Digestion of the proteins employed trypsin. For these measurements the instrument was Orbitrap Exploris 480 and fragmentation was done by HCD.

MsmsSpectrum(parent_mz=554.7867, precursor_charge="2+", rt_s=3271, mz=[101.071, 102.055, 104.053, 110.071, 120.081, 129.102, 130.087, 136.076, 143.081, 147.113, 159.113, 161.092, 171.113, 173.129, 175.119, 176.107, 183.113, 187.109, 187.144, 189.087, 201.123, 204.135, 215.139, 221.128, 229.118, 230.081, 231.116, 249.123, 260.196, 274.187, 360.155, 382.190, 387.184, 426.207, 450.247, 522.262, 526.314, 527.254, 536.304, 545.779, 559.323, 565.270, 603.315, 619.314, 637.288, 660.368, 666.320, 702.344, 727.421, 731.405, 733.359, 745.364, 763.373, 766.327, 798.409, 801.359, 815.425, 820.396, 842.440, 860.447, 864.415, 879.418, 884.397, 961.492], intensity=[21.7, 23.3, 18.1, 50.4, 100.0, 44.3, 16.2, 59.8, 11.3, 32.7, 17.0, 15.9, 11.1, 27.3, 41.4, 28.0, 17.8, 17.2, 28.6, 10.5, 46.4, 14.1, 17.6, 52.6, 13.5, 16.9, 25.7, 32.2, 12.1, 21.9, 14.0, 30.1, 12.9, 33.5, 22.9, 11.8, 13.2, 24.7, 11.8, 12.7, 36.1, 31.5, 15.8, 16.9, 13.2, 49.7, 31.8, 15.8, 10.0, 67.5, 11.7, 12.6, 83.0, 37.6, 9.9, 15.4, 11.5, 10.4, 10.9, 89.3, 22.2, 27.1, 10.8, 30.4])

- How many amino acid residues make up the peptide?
  Length: 10 residues.

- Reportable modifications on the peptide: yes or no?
  No, none.

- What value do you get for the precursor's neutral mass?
  Result 1107.559 Da; calc: (m/z − 1.00728) × 2.

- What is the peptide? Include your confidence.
  FTEATGVEVR (firm)

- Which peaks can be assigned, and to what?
  - immonium F, 120.081
- y8, 860.447
- y7, 731.405
- a2, 221.128
- y6, 660.368
- y1, 175.119
- y5, 559.323
- b2, 249.123
- y9, 961.492
- b2-H2O, 231.116
- immonium E, 102.055
- y2, 274.187
- b3-H2O, 360.155
- prec-H2O 2+, 545.779
- y8-H2O, 842.440
Looks chimeric with: TSQM(+15.99)HSITPTDFAGR/3 at m/z 555.59, with b2 189.087, y4 450.247, y5 565.270, y6 666.320, y7 763.373, b7 801.359